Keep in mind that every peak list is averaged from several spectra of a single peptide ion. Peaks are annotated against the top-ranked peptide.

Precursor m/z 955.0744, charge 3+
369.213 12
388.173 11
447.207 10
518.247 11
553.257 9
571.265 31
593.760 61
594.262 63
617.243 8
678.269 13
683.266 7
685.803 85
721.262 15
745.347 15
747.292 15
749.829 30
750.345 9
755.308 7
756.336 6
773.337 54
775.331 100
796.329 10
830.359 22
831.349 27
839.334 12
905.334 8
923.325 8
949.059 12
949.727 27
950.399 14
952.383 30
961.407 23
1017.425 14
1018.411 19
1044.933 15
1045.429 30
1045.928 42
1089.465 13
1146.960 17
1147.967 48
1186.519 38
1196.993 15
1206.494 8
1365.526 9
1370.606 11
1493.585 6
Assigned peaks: 447.207: y(4), 518.247: y(5) +A, 775.331: y(7) +PC[+57.0215], 388.173: y(7)(2+), 961.407: y(8) +W, 1089.465: y(9) +Q, 1186.519: y(10) +P, 593.760: y(10)(2+), 1370.606: y(12) +PS, 685.803: y(12)(2+), 749.829: y(13)(2+) +Q, 1017.425: y(17)(2+), 1045.928: y(18)(2+) +G, 1146.960: y(19)(2+) +W[+15.9949], 571.265: b(6), 773.337: b(7) +W[+15.9949], 830.359: b(8) +G, 1365.526: b(12), 1493.585: b(13) +Q, 553.257: b(6)-H2O, 745.347: a(7), 949.059: precursor-H2O(3+), 594.262: y(10)(2+) isotope
Best match: EEVGGVW[+15.9949]GPDYC[+57.0215]QPSPQWPC[+57.0215]ADGQK - 99%
Chemical formula: C124H175N33O42S2 | Intensity explained: 65%

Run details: organism=Zea mays. Fragmentation by CID.